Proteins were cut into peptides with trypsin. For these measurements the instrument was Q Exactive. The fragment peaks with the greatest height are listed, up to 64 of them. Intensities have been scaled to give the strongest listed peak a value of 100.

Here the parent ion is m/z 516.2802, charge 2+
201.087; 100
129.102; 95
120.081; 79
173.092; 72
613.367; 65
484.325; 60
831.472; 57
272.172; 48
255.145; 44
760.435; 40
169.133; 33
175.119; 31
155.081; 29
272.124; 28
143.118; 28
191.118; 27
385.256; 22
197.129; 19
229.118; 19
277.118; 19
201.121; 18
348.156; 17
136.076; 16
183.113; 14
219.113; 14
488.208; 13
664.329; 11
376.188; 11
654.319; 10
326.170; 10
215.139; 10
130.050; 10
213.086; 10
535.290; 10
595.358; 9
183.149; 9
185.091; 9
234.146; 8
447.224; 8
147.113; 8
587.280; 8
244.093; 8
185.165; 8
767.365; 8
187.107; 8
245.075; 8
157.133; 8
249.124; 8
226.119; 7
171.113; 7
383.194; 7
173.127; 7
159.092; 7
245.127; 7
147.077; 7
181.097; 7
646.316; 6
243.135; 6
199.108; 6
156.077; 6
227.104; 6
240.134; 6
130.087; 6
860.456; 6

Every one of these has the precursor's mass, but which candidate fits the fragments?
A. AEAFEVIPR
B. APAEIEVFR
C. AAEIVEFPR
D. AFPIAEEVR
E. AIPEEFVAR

Candidate A: AEAFEVIPR.

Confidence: 0.99
Fragment annotation: [(175.119, "y1"), (272.172, "y2"), (385.256, "y3"), (484.325, "y4"), (613.367, "y5"), (760.435, "y6"), (831.472, "y7"), (201.087, "b2"), (272.124, "b3"), (255.145, "y2-NH3"), (595.358, "y5-H2O"), (173.092, "a2"), (191.118, "internal AF-CO"), (219.113, "internal AF"), (229.118, "internal EV"), (249.124, "internal FE-CO"), (277.118, "internal FE"), (348.156, "internal EAF"), (376.188, "internal FEV"), (447.224, "internal AFEV"), (120.081, "Imm-F")]